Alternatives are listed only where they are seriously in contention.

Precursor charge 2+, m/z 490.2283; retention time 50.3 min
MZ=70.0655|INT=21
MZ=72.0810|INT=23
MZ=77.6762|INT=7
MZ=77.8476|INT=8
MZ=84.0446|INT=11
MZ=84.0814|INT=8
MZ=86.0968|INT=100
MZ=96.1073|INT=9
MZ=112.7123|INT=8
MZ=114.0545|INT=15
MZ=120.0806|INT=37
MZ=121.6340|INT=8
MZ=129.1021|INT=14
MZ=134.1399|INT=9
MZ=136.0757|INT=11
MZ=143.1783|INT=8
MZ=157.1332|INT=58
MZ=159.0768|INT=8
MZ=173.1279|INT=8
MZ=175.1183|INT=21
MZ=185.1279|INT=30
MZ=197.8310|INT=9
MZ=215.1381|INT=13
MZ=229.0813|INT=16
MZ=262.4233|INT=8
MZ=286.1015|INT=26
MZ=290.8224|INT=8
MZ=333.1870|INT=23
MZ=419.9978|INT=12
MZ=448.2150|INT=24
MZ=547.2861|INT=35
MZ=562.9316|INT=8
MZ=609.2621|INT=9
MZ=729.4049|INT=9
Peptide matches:
1. (+42.01)-ADGFVDASR: high
Mods: acetylation on the N-terminus; Formula: C41H62N12O16; Calculated monoisotopic mass: 978.4407 Da; Share of listed intensity explained: 35%; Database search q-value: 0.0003; Protein's organism: Aspergillus brasiliensis; Precursor neutral mass: 978.442 Da; Residues the ladder does not order: A7-S8
Fragment matches: 120.0806 (imm F), 547.2861 (y5), 286.1015 (b3), 448.2150 (y4), 72.0810 (imm V), 333.1870 (y3), 175.1183 (y1), 229.0813 (b2), 114.0545 (b1)

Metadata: The biological source of the sample is Aspergillus brasiliensis CBS 101740. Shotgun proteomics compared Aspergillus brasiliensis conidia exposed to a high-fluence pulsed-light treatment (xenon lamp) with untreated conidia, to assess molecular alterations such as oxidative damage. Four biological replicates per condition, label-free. Recorded for this sample: strain: CBS 101740; material: conidia; treatment: untreated control; dose: 0 J/cm2. Digestion was done with trypsin. Data were collected on Q Exactive HF.